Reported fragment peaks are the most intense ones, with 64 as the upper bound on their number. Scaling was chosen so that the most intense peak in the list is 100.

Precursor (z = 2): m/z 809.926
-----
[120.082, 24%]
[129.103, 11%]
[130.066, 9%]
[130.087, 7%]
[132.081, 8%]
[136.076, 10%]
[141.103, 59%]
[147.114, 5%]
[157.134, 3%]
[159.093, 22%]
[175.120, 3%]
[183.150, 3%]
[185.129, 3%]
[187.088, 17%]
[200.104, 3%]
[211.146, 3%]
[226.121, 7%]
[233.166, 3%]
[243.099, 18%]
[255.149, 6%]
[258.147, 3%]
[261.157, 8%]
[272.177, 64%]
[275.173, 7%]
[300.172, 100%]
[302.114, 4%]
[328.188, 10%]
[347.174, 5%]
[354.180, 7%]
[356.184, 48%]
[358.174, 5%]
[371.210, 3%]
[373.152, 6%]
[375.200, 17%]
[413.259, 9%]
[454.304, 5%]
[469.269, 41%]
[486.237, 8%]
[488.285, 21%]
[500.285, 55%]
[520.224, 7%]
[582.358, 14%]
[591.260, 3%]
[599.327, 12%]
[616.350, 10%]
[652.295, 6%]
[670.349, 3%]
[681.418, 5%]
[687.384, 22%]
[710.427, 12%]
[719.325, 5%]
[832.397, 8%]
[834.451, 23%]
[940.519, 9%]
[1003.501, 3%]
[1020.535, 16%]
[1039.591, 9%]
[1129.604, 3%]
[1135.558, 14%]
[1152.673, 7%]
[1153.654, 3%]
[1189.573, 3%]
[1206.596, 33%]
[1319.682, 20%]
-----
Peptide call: IWIADWFAQLNNK
Posterior probability: 99%
Other contenders: n/a
Modifications: none; Elemental formula: C78H111N19O19; Share of listed intensity explained: 55%; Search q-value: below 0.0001
Explained peaks:
-----
[120.082, 24%] "imm F"
[129.103, 11%] "y1-H2O+"
[130.066, 9%] "unassigned"
[130.087, 7%] "y1-NH3+"
[132.081, 8%] "unassigned"
[136.076, 10%] "unassigned"
[141.103, 59%] "unassigned"
[147.114, 5%] "y1+"
[157.134, 3%] "int. IA-CO"
[159.093, 22%] "imm W"
[175.120, 3%] "unassigned"
[183.150, 3%] "unassigned"
[185.129, 3%] "int. IA"
[187.088, 17%] "unassigned"
[200.104, 3%] "int. AQ"
[211.146, 3%] "unassigned"
[226.121, 7%] "unassigned"
[233.166, 3%] "unassigned"
[243.099, 18%] "unassigned"
[255.149, 6%] "unassigned"
[258.147, 3%] "unassigned"
[261.157, 8%] "y2+"
[272.177, 64%] "a2+"
[275.173, 7%] "unassigned"
[300.172, 100%] "b2+"
[302.114, 4%] "int. DW"
[328.188, 10%] "unassigned"
[347.174, 5%] "int. FAQ"
[354.180, 7%] "unassigned"
[356.184, 48%] "unassigned"
[358.174, 5%] "y3-NH3+"
[371.210, 3%] "int. WIA"
[373.152, 6%] "int. ADW"
[375.200, 17%] "y3+"
[413.259, 9%] "b3+"
[454.304, 5%] "unassigned"
[469.269, 41%] "unassigned"
[486.237, 8%] "int. WIAD"
[488.285, 21%] "y4+"
[500.285, 55%] "unassigned"
[520.224, 7%] "int. ADWF"
[582.358, 14%] "unassigned"
[591.260, 3%] "unassigned"
[599.327, 12%] "b5+"
[616.350, 10%] "y5+"
[652.295, 6%] "unassigned"
[670.349, 3%] "y6-NH3+"
[681.418, 5%] "unassigned"
[687.384, 22%] "y6+"
[710.427, 12%] "unassigned"
[719.325, 5%] "unassigned"
[832.397, 8%] "unassigned"
[834.451, 23%] "y7+"
[940.519, 9%] "unassigned"
[1003.501, 3%] "b8+"
[1020.535, 16%] "y8+"
[1039.591, 9%] "unassigned"
[1129.604, 3%] "unassigned"
[1135.558, 14%] "y9+"
[1152.673, 7%] "unassigned"
[1153.654, 3%] "unassigned"
[1189.573, 3%] "y10-NH3+"
[1206.596, 33%] "y10+"
[1319.682, 20%] "y11+"
-----

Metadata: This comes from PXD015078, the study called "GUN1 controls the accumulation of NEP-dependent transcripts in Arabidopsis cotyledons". The sample comes from Arabidopsis thaliana. Experimental condition: strain: Col-0; genotype: wild type; material: seedlings (cotyledons); treatment: lincomycin; time: 6 days after sowing; extract: soluble protein fraction. Digest: trypsin. For these measurements the instrument was Q Exactive.